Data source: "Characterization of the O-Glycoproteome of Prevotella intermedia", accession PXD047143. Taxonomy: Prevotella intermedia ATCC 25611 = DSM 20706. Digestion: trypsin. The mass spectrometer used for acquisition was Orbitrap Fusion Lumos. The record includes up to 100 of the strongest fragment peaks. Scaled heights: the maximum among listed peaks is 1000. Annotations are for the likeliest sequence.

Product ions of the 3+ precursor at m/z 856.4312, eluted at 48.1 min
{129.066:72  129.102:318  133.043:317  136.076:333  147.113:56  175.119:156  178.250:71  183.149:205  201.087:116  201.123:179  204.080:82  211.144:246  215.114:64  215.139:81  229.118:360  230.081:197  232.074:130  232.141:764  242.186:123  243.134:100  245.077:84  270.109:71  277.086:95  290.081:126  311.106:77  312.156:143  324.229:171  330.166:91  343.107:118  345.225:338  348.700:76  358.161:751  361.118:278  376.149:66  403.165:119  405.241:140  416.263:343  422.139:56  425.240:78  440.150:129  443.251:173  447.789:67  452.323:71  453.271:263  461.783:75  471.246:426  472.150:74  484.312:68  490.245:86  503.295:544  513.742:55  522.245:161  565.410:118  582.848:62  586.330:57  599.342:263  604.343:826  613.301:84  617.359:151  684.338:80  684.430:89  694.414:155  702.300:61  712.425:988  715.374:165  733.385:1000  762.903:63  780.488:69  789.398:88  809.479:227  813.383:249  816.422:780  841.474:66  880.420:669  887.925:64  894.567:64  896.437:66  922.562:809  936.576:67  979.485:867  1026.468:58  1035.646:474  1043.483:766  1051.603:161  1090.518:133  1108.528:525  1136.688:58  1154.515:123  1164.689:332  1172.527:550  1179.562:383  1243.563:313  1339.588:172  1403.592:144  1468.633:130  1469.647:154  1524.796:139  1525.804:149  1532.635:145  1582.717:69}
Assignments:
m/z 175.119: y1 +R
m/z 232.141: y2 +G
m/z 345.225: y3 +L
m/z 416.263: y4 +A
m/z 503.295: y5 +S
m/z 604.343: y6 +T
m/z 733.385: y7 +E
m/z 880.420: y8 +M(ox)
m/z 1043.483: y9 +Y
m/z 522.245: y9²⁺
m/z 1172.527: y10 +E
m/z 1243.563: y11 +A
m/z 1403.592: y12 +C(cam)
m/z 702.300: y12²⁺
m/z 1532.635: y13 +E
m/z 229.118: b2 +LD
m/z 358.161: b3 +E
m/z 471.246: b4 +I
m/z 599.342: b5 +K
m/z 712.425: b6 +I
m/z 809.479: b7 +P
m/z 405.241: b7²⁺
m/z 922.562: b8 +I
m/z 461.783: b8²⁺
m/z 1035.646: b9 +I
m/z 1164.689: b10 +E
m/z 582.848: b10²⁺
m/z 1524.796: b13 +C(cam)AE
m/z 762.903: b13²⁺
m/z 215.114: y2-NH3
m/z 586.330: y6-H2O
m/z 715.374: y7-H2O
m/z 816.422: y8-CH4SO
m/z 979.485: y9-CH4SO
m/z 490.245: y9-CH4SO²⁺
m/z 1108.528: y10-CH4SO
m/z 1154.515: y10-H2O
m/z 1179.562: y11-CH4SO
m/z 1339.588: y12-CH4SO
m/z 1468.633: y13-CH4SO
m/z 694.414: b6-H2O
m/z 453.271: b8-NH3²⁺
m/z 201.123: a2
m/z 330.166: a3
m/z 443.251: a4
m/z 684.430: a6
m/z 894.567: a8
m/z 1136.688: a10
m/z 183.149: IP-CO internal
m/z 201.087: AE internal
m/z 204.080: C(cam)A-CO internal
m/z 211.144: IP internal
m/z 215.139: EI-CO internal
m/z 232.074: C(cam)A internal
m/z 242.186: IK internal
m/z 243.134: EI internal
m/z 245.077: DE internal
m/z 277.086: M(ox)E internal
m/z 290.081: EC(cam) internal
m/z 311.106: YM(ox) internal
m/z 324.229: IPI internal
m/z 343.107: EC(cam)A-H2O internal
m/z 361.118: EC(cam)A internal
m/z 403.165: IEC(cam) internal
m/z 422.139: EYM(ox)-H2O internal
m/z 440.150: EYM(ox) internal
m/z 452.323: IKIP internal
m/z 484.312: EIKI internal
m/z 613.301: PIIEC(cam) internal
m/z 684.338: PIIEC(cam)A internal
m/z 133.043: immonium C(cam)
m/z 136.076: immonium Y
m/z 1469.647: y13-CH4SO+i
m/z 1525.804: b13+i
Putative peptide: LDEIKIPIIEC(cam)AEYM(ox)ETSALGR 99%
Modified residues: carbamidomethylation on C11 and oxidation on M15
Molecular formula: C111H183N27O38S2
Calculated mass: 2566.2659 Da
Intensity explained: 88%
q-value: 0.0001